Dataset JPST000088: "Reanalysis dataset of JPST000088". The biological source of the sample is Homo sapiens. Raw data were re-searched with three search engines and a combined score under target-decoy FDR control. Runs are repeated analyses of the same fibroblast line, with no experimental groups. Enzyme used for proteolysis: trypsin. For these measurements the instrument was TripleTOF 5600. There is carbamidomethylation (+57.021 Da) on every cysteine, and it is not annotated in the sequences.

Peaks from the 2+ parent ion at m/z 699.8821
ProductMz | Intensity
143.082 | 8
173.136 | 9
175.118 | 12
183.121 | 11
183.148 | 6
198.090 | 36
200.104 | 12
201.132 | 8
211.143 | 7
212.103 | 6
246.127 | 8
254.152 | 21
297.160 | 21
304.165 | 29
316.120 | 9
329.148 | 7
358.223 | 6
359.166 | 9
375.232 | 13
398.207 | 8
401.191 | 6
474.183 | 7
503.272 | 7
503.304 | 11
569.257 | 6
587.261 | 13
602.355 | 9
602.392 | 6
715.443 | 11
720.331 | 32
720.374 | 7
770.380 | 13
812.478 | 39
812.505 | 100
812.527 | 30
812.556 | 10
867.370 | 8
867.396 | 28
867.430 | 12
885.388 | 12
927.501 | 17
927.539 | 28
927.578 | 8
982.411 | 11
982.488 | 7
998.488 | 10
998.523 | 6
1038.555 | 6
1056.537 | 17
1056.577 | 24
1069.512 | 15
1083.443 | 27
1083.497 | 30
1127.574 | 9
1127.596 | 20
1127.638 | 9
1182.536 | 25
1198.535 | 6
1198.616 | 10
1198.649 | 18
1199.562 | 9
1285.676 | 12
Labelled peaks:
y1+ 175.118
b3-H2O+ 254.152
y6++ 358.223
y3+ 375.232
b6-H2O+ 569.257
b6+ 587.261
y5+ 602.355
y6+ 715.443
y7+ 812.505
y8+ 927.539
y9-H2O+ 1038.555
y9+ 1056.577
y10+ 1127.596
y11+ 1198.649
y12+ 1285.676
Peptide matches:
1. LSAAEDPLVQSLR, probability 99%
Calculated monoisotopic mass: 1397.7514 Da
Explained intensity: 32%
Bonds covered: 10 of 12
Protein: Lanosterol synthase (LSS, P48449)
Protein positions: 248-260
Organism: Homo sapiens
Order not fixed by the main ion series: V9-Q10, S11-L12